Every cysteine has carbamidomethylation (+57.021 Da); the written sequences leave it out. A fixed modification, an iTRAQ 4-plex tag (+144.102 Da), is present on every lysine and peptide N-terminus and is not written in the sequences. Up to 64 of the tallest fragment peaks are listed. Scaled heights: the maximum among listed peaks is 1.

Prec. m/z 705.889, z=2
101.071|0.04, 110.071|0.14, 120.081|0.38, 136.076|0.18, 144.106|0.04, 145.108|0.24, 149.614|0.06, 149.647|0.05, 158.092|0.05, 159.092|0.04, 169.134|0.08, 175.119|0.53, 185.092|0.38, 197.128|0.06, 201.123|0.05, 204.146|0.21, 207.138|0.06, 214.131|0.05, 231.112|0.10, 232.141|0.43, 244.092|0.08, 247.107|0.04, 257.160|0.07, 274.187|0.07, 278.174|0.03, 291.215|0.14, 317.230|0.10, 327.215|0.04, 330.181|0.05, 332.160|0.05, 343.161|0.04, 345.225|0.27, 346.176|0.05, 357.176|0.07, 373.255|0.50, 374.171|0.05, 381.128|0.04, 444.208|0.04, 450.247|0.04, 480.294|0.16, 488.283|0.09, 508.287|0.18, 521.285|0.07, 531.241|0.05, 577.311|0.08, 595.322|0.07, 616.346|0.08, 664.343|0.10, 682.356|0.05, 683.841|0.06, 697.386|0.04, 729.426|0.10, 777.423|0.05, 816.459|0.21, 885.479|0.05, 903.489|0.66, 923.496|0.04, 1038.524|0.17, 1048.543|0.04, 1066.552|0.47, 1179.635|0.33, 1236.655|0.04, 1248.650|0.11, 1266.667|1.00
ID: SLYSSLQDVVR [0.99]
Modifications: only the fixed ones
Molecular formula: C59[13C]3H103N16[15N]O20
Calculated monoisotopic mass: 1409.7636 Da
Cleavages seen: 10 of 10
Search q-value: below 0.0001
Neutral mass: 1409.763 Da
Stretches of unproven order: none
Marked peaks:
Imm-Q 101.071
Imm-Y 136.076
tag ion 145.108
y1-NH3 158.092
y1 175.119
int SL 201.123
a1 204.146
b1 232.141
int QD 244.092
y2-NH3 257.160
y2 274.187
a2 317.230
b2-H2O 327.215
int QDV 343.161
b2 345.225
int LQD 357.176
y3 373.255
int SLQD 444.208
a3 480.294
y4 488.283
b3 508.287
b4-H2O 577.311
b4 595.322
y5 616.346
b5-H2O 664.343
b5 682.356
y6 729.426
b6-H2O 777.423
y7 816.459
y8-H2O 885.479
y8 903.489
b7 923.496
b8 1038.524
y9-H2O 1048.543
y9 1066.552
y10 1179.635
b10 1236.655

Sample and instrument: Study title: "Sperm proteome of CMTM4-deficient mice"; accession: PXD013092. Taxon: Mus musculus. Sample conditions: material: sperm; itraq mix: Cmtm4 knockout and wild type. The proteins had been digested by trypsin. Analysis was carried out on Q Exactive.